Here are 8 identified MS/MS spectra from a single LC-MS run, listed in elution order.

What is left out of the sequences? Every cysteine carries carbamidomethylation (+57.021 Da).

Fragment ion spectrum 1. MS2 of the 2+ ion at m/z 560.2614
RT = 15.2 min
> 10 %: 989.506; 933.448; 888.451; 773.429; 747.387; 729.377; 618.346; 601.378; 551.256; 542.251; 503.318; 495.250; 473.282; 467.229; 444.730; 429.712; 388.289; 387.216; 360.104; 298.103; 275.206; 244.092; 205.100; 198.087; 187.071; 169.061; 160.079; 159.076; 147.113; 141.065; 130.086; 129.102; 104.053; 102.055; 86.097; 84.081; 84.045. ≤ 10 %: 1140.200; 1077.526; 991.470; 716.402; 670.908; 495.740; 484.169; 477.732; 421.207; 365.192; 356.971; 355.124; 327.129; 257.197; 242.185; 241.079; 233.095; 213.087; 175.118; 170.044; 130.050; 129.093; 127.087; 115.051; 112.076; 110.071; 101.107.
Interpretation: EGGEEDDLKK
Probability correct: 99%
Elemental formula: C45H74N12O21 | Matched intensity: 65% | Protein's organism: Mytilus edulis | Measured neutral mass: 1118.508 Da | Stretches of unproven order: none
Fragment matches:
84.045 → immonium E-H2O
84.081 → immonium K-NH3
86.097 → immonium L/I
101.107 → immonium K
102.055 → a1
115.051 → internal GG
129.102 → y1-H2O
130.086 → y1-NH3
147.113 → y1
159.076 → a2
169.061 → b2-H2O
187.071 → b2
242.185 → internal LK
244.092 → b3
257.197 → y2-H2O
275.206 → y2
355.124 → b4-H2O
360.104 → internal EDD
365.192 → y6-H2O++
388.289 → y3
429.712 → y7-H2O++
467.229 → y8++
484.169 → b5-H2O
495.740 → y9++
503.318 → y4
551.256 → prec-H2O++
618.346 → y5
729.377 → y6-H2O
747.387 → y6
933.448 → y8

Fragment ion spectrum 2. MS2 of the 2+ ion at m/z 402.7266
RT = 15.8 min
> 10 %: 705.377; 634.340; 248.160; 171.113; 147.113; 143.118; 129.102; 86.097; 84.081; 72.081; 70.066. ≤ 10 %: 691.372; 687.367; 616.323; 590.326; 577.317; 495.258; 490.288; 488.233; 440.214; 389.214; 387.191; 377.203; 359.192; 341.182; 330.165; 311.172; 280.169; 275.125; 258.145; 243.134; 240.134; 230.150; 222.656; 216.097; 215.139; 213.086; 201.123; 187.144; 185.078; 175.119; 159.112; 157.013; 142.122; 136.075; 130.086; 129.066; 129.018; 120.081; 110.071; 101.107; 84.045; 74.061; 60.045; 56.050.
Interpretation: VAGSLETK
Probability correct: 99%
Elemental formula: C34H61N9O13 | Matched intensity: 83% | Protein's organism: Mytilus edulis | Measured neutral mass: 803.439 Da | Stretches of unproven order: none
Fragment matches:
60.045 → immonium S
72.081 → immonium V
74.061 → immonium T
84.045 → immonium E-H2O
84.081 → immonium K-NH3
86.097 → immonium L/I
101.107 → immonium K
129.066 → internal AG
129.102 → y1-H2O
130.086 → y1-NH3
143.118 → a2
147.113 → y1
171.113 → b2
201.123 → internal SL
215.139 → internal LE-CO
216.097 → internal AGS
230.150 → y2-H2O
240.134 → internal GSL-H2O
243.134 → internal LE
248.160 → y2
258.145 → internal GSL
330.165 → internal SLE
359.192 → y3-H2O
377.203 → y3
490.288 → y4
577.317 → y5
616.323 → y6-H2O
634.340 → y6
687.367 → y7-H2O
705.377 → y7

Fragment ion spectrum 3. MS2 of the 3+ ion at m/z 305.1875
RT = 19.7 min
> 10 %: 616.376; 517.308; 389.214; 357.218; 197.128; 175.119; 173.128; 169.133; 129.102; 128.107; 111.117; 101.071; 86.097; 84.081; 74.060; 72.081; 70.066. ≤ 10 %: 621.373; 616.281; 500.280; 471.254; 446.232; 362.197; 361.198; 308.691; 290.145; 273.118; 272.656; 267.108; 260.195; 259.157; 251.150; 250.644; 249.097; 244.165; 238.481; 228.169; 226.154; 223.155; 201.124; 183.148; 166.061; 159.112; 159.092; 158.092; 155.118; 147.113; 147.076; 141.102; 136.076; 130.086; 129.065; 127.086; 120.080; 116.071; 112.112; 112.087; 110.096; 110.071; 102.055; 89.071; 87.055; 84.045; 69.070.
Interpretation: TVPVKVDR
Probability correct: 99%
Elemental formula: C40H72N12O12 | Matched intensity: 65% | Protein's organism: Mytilus edulis | Measured neutral mass: 912.541 Da | Stretches of unproven order: T1-V2
Fragment matches:
70.066 → immonium P
72.081 → immonium V
74.060 → a1
84.081 → immonium K-NH3
112.087 → immonium R-NH3
158.092 → y1-NH3
169.133 → internal VP-CO
173.128 → a2
175.119 → y1
197.128 → internal VP
201.124 → b2
228.169 → internal VK
238.481 → y6+++
250.644 → y4-NH3++
259.157 → y4++
273.118 → y2-NH3
290.145 → y2
308.691 → y5++
357.218 → y6++
389.214 → y3
500.280 → y4-NH3
517.308 → y4
616.376 → y5

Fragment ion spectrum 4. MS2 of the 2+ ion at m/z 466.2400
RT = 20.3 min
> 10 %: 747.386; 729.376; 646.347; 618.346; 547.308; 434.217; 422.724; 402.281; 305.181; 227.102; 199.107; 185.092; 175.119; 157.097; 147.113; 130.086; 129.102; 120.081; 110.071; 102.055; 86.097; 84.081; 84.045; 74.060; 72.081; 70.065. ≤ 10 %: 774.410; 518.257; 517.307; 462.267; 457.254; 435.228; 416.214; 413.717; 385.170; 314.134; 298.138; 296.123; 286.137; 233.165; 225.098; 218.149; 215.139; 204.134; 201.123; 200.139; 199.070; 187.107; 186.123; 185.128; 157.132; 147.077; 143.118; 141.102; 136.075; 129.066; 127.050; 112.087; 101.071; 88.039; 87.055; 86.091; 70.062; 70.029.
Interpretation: SPEAIESAK
Probability correct: 99%
Elemental formula: C39H66N10O16 | Matched intensity: 73% | Measured neutral mass: 930.465 Da | Stretches of unproven order: I5-E6
Fragment matches:
70.065 → immonium P
84.045 → immonium E-H2O
84.081 → immonium K-NH3
86.097 → immonium L/I
102.055 → immonium E
129.102 → y1-H2O
130.086 → y1-NH3
147.113 → y1
157.097 → a2
157.132 → internal AI-CO
185.092 → b2
185.128 → internal AI
199.107 → internal PE-CO
200.139 → y2-H2O
201.123 → y2-NH3
218.149 → y2
227.102 → internal PE
286.137 → a3
296.123 → b3-H2O
298.138 → internal PEA
305.181 → y3
314.134 → b3
385.170 → b4
413.717 → y8-H2O++
416.214 → y4-H2O
422.724 → y8++
547.308 → y5
618.346 → y6
729.376 → y7-H2O
747.386 → y7

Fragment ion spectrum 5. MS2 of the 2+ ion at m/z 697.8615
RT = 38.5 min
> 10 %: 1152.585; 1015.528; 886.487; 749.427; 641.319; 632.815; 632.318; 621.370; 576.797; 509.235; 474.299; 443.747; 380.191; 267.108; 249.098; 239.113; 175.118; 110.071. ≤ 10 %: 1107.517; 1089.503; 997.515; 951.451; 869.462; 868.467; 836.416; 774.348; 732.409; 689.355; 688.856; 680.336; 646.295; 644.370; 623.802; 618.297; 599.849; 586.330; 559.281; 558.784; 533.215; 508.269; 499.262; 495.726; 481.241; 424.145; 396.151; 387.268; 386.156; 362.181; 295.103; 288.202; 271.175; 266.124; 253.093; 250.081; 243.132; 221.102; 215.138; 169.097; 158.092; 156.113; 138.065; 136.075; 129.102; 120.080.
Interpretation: IEHEHQFSVIR
Probability correct: 99%
Elemental formula: C62H95N19O18 | Matched intensity: 86% | Protein's organism: Mytilus edulis | Measured neutral mass: 1393.708 Da | Stretches of unproven order: none
Fragment matches:
110.071 → immonium H
120.080 → immonium F
158.092 → y1-NH3
175.118 → y1
215.138 → a2
239.113 → internal EH-CO
243.132 → b2
249.098 → internal EH-H2O
266.124 → internal HQ
267.108 → internal EH
271.175 → y2-NH3
288.202 → y2
362.181 → b3-H2O
380.191 → b3
387.268 → y3
396.151 → internal EHE
443.747 → y7++
474.299 → y4
481.241 → a4
495.726 → b8-H2O++
499.262 → y8-H2O++
508.269 → y8++
509.235 → b4
576.797 → y9++
618.297 → a5
621.370 → y5
632.318 → y10-H2O++
632.815 → y10-H2O++ iso1
641.319 → y10++
646.295 → b5
688.856 → prec-H2O++
732.409 → y6-NH3
749.427 → y6
774.348 → b6
868.467 → y7-H2O
869.462 → y7-NH3
886.487 → y7
997.515 → y8-H2O
1015.528 → y8
1089.503 → b9-H2O
1107.517 → b9
1152.585 → y9

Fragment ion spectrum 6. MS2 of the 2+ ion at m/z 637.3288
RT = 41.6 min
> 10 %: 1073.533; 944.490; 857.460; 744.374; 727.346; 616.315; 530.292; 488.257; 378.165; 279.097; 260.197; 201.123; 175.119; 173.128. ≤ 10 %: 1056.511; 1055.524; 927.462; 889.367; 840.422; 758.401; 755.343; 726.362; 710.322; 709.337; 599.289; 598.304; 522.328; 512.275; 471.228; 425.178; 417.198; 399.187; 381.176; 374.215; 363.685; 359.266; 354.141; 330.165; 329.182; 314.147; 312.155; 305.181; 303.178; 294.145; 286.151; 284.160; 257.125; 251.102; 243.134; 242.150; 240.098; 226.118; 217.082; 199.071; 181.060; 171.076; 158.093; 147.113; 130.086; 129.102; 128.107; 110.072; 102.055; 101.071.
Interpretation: SIESLQQNAQR
Probability correct: 99%
Elemental formula: C51H88N18O20 | Matched intensity: 78% | Measured neutral mass: 1272.643 Da | Stretches of unproven order: S1-I2
Fragment matches:
101.071 → immonium Q
102.055 → immonium E
158.093 → y1-NH3
173.128 → a2
175.119 → y1
199.071 → internal ES-H2O
201.123 → b2
217.082 → internal ES
242.150 → internal LQ
243.134 → internal IE
257.125 → internal QQ
286.151 → y2-NH3
303.178 → y2
312.155 → b3-H2O
314.147 → internal QNA
329.182 → internal SLQ
330.165 → b3
374.215 → y3
399.187 → b4-H2O
417.198 → b4
471.228 → y4-NH3
488.257 → y4
512.275 → b5-H2O
599.289 → y5-NH3
616.315 → y5
727.346 → y6-NH3
744.374 → y6
857.460 → y7
927.462 → y8-NH3
944.490 → y8
1055.524 → y9-H2O
1056.511 → y9-NH3
1073.533 → y9

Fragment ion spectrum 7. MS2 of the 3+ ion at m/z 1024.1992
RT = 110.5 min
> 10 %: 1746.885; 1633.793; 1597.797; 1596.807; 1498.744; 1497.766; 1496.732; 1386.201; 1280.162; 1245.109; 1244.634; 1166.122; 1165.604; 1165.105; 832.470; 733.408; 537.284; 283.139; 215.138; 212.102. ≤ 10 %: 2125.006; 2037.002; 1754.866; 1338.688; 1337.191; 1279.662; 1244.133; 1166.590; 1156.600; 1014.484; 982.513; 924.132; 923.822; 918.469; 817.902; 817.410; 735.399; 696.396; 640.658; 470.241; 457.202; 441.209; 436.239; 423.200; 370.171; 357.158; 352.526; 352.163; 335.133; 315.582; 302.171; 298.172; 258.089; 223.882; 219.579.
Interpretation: TLSPNASAPCVLLLHGTEDYVVPVTSTTK
Probability correct: 90%
Elemental formula: C135H220N34O45S | Matched intensity: 55% | Protein's organism: Mytilus edulis | Measured neutral mass: 3069.576 Da | Stretches of unproven order: T1-L2, P4-N5, S7-A8, P9-L13, G16-T17, E18-V21, P23-V24, S26-K29
Fragment matches:
215.138 → b2
283.139 → internal PNA
302.171 → b3
357.158 → internal PCV
370.171 → internal SPNA
436.239 → y4
441.209 → internal PNASA
470.241 → internal PCVL
537.284 → y5
733.408 → y7
817.410 → y15++
832.470 → y8
1156.600 → y21-NH3++
1165.105 → y21++
1165.604 → y21++ iso1
1244.133 → y23++
1279.662 → y24++
1280.162 → y24++ iso1
1338.688 → y12
1496.732 → y14
1633.793 → y15
1746.885 → y16

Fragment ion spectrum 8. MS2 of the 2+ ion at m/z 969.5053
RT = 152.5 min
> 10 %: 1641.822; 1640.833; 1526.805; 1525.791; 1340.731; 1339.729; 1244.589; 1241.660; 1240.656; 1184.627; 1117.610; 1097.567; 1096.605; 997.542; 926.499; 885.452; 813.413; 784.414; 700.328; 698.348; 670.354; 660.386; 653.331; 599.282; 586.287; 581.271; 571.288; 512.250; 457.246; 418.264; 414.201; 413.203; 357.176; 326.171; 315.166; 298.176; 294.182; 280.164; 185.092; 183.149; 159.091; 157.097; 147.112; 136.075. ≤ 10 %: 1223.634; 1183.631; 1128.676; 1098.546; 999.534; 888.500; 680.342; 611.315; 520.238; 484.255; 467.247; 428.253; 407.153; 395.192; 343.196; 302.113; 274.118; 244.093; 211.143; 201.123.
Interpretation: SPLDWVGSVAILNEYFK
Probability correct: 99%
Elemental formula: C92H136N20O26 | Matched intensity: 83% | Protein's organism: Mytilus edulis | Measured neutral mass: 1936.996 Da | Stretches of unproven order: S1-P2
Fragment matches:
136.075 → immonium Y
147.112 → y1
157.097 → a2
159.091 → immonium W
183.149 → internal PL-CO
185.092 → b2
211.143 → internal PL
244.093 → internal NE
274.118 → internal DW-CO
280.164 → b3-H2O
294.182 → y2
298.176 → b3
302.113 → internal DW
315.166 → internal GSVA
326.171 → internal PLD
343.196 → internal VGSV
357.176 → internal LNE
395.192 → b4-H2O
407.153 → internal NEY
413.203 → b4
457.246 → y3
512.250 → internal PLDW
520.238 → internal LNEY
571.288 → a5
581.271 → b5-H2O
586.287 → y4
599.282 → b5
611.315 → internal PLDWV
670.354 → a6
680.342 → b6-H2O
698.348 → b6
700.328 → y5
813.413 → y6
926.499 → y7
997.542 → y8
1096.605 → y9
1183.631 → y10
1184.627 → y10 iso1
1223.634 → y11-NH3
1240.656 → y11
1241.660 → y11 iso1
1339.729 → y12
1340.731 → y12 iso1
1525.791 → y13
1526.805 → y13 iso1
1640.833 → y14

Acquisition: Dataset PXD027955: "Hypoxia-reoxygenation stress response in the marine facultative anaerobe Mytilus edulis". Species sampled: Mytilus edulis. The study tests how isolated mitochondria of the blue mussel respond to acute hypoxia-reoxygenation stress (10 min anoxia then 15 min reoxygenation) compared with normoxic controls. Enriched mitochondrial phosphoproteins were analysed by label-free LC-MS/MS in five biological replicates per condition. Sample conditions: material: digestive gland mitochondria; extract: phosphoprotein enrichment; treatment: normoxic control. The digesting enzyme was trypsin. Source instrument: Q Exactive.